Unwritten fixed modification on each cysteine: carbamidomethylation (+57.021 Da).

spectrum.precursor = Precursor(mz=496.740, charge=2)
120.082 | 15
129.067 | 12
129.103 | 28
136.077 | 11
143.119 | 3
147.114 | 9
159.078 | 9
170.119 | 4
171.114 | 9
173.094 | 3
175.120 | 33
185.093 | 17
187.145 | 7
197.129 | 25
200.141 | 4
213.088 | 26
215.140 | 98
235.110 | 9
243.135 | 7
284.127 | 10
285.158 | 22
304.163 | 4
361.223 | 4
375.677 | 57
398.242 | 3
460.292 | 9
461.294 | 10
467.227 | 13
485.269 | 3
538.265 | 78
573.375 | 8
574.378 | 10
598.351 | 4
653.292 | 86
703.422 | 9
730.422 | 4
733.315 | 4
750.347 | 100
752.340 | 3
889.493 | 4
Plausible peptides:
#1 EIPDAYER [firm]
Mods: none
Molecular formula: C43H65N11O16
Calculated monoisotopic mass: 991.4611 Da
Bonds covered: 6 of 7
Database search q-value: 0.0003
Residues whose order the peaks leave open: E1-I2
Fragment assignments: {"175.120": "y1", "304.163": "y2", "467.227": "y3", "538.265": "y4", "653.292": "y5", "750.347": "y6", "375.677": "y6++", "243.135": "b2", "733.315": "y6-NH3", "215.140": "a2", "185.093": "int PD-CO", "213.088": "int PD", "235.110": "int AY", "284.127": "int PDA", "136.077": "imm(Y)"}

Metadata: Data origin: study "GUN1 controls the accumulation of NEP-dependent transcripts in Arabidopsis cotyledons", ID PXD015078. Species of origin: Arabidopsis thaliana. Soluble proteins from ground 6 DAS seedlings in HEPES buffer, short SDS-PAGE, in-gel trypsin digestion; nanoLC on a 40 cm C18 column, 60 min gradient, Q Exactive HF DDA (top 30). Conditions of this sample: strain: Col-0; genotype: wild type; material: seedlings (cotyledons); treatment: lincomycin; time: 6 days after sowing; extract: soluble protein fraction. Proteins were subjected to digestion with trypsin.